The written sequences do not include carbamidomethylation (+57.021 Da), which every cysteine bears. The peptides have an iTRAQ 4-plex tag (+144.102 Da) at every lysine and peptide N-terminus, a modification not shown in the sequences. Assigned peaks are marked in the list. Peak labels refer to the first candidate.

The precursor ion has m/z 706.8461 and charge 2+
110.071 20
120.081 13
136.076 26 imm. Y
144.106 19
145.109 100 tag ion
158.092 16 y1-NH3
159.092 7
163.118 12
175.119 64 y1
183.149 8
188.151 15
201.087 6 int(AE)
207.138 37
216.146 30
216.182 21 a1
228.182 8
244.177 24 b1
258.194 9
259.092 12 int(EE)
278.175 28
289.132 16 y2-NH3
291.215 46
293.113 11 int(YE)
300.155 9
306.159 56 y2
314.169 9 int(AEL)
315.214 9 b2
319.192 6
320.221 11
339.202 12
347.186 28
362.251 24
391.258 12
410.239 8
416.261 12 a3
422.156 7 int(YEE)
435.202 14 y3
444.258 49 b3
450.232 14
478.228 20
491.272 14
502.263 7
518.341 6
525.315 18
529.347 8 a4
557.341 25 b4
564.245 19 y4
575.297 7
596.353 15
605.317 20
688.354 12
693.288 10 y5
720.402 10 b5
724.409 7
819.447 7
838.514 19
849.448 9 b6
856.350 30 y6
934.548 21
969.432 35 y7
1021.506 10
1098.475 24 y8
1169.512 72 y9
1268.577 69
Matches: {"VAELYEEEMR": "near certain"}
Modified residues: only the fixed ones; Formula: C58[13C]3H97N14[15N]O21S; Error: +0.1 ppm; Organism: Mus musculus; Residues the ladder does not order: none

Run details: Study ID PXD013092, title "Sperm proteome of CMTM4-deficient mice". Source species: Mus musculus. Conditions of this sample: material: sperm; itraq mix: Cmtm4 knockout and wild type. Cleaved with trypsin. Instrument for these spectra: Q Exactive.